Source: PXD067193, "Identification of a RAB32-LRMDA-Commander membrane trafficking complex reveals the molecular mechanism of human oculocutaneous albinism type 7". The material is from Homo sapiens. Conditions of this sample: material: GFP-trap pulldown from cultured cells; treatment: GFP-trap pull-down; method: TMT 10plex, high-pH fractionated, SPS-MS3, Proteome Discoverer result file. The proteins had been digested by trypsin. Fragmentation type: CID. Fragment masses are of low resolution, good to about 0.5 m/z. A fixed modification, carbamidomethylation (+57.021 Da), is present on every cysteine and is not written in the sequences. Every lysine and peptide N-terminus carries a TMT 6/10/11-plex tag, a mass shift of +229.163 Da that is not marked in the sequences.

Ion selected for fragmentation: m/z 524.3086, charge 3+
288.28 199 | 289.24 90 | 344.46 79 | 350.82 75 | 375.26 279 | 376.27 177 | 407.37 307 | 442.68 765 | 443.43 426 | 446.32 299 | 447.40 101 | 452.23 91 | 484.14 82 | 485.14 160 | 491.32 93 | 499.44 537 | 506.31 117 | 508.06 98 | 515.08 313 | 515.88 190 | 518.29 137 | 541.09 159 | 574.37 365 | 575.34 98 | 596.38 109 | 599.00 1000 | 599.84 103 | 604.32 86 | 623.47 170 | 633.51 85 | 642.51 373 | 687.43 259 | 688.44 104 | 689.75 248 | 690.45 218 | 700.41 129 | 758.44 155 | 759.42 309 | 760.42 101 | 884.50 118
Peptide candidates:
  AQAEALALQASLR	99%
Formula: C65[13C]4H120N19[15N]O21; Monoisotopic mass: 1569.9041 Da; Error: -0.1 ppm; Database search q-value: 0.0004; From protein: Transforming acidic coiled-coil-containing protein 3 (TACC3, Q9Y6A5); Residues: 789-801
Fragment ions:
mz,ion
288.28,y2
375.26,y3
446.32,y4
574.37,y5
687.43,y6
344.46,y6^2
758.44,y7
700.41,b5
350.82,b5^2
407.37,b6^2
884.50,b7
442.68,b7^2
499.44,b8^2
599.00,b10^2
642.51,b11^2
633.51,b11-H2O^2
518.29,parent-H2O^3
447.40,y4 iso1
575.34,y5 iso1
688.44,y6 iso1